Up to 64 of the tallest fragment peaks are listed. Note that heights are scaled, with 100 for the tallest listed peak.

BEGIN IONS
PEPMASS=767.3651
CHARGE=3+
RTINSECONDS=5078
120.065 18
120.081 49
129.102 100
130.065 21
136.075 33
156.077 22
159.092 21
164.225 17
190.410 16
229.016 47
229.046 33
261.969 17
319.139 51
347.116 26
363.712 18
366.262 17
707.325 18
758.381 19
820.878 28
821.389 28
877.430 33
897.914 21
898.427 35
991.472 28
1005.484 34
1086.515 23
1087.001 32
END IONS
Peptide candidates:
1) KYDVGGGERFDSLTDLVEHY (0.90)
PTMs: none; Chemical formula: C102H150N26O35; Mass error: -1.0 ppm; Bonds covered: 4 of 19; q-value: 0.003; Source protein: Tyrosine-protein phosphatase non-receptor type 11 (PTPN11, Q06124); Position in protein: 178-197; Organism: Homo sapiens; Measured neutral mass: 2299.073 Da
Labelled peaks: y2 (319.139); Imm-F (120.081); Imm-Y (136.075); b16++ (877.430); b15++ (820.878); b18++ (991.472); y16++ (897.914)

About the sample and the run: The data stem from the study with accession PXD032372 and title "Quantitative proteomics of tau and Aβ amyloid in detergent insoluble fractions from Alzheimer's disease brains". Sample species: Homo sapiens. Experimental condition: material: frontal cortex; clinical group: Alzheimer's disease. Enzyme used for proteolysis: Lys-N. These are HCD spectra acquired on Orbitrap Eclipse.